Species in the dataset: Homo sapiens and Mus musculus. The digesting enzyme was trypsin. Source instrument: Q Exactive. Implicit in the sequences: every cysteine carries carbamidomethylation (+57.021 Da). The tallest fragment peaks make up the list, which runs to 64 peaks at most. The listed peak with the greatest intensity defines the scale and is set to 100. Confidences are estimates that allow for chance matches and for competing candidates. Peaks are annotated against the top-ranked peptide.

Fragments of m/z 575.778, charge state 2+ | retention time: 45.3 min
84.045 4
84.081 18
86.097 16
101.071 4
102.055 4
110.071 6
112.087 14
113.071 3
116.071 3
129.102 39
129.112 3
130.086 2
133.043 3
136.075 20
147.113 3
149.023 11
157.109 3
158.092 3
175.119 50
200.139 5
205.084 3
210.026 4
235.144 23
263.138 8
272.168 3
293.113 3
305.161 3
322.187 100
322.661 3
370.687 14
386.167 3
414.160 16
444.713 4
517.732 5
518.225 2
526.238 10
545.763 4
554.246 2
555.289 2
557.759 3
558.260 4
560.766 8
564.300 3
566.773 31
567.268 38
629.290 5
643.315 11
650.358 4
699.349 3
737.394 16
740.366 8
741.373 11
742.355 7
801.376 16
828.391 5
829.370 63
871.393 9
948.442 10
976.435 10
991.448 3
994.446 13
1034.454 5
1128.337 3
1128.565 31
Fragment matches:
- y2, 322.19
- b7, 829.37
- y1, 175.12
- precursor-NH3++, 567.27
- precursor-H2O++, 566.77
- a2, 235.14
- immonium Y, 136.08
- immonium K-NH3, 84.08
- y6, 737.39
- a7, 801.38
- b3, 414.16
- immonium R-NH3, 112.09
- y8++, 526.24
- b8, 976.44
- a8, 948.44
- y7-NH3, 871.39
- b2, 263.14
- y8-NH3++, 517.73
- b5, 629.29
- y8-NH3, 1034.45
- internal KA, 200.14
- y7++, 444.71
- immonium E, 102.06
- immonium E-H2O, 84.05
- y5, 650.36
- a3, 386.17
- y2-NH3, 305.16
- y1-H2O, 157.11
- y1-NH3, 158.09
- immonium R, 129.11
Proposed peptide: VYESKAEFR with a sodium ion in place of a proton (+21.982 Da) (unlocalised) (fairly confident, 90%)